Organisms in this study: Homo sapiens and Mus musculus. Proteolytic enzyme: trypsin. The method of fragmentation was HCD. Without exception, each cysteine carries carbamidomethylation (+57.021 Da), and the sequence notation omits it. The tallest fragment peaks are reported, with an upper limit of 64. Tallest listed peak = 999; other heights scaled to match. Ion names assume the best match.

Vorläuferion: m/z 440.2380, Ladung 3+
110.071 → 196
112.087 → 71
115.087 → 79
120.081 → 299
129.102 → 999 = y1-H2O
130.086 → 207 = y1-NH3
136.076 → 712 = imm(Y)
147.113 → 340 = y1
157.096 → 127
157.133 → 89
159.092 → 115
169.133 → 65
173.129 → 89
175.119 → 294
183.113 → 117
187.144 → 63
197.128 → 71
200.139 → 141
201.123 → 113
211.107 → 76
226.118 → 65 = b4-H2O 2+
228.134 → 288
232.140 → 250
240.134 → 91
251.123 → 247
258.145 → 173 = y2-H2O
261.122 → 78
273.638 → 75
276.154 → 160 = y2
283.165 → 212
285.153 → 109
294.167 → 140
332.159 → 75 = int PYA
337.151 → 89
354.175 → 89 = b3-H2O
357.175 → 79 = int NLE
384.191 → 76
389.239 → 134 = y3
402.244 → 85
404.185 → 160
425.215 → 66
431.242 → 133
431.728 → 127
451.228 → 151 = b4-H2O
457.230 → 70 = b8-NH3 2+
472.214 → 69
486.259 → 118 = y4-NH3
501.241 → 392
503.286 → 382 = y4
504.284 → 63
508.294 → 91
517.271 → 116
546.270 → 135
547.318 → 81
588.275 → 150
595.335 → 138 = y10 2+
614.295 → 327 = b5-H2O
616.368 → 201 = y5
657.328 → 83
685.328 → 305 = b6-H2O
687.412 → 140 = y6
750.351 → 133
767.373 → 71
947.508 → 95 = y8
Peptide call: ENKPYALNLEK, probability 99%
Modifications: none
Chemical formula: C59H95N15O19
Matched intensity: 47%
Cleavages seen: 8 of 10
Protein: Secretogranin-2 (Scg2, Q03517)
Measured neutral mass: 1317.692 Da
Order not fixed by the main ion series: N2-K3, P4-Y5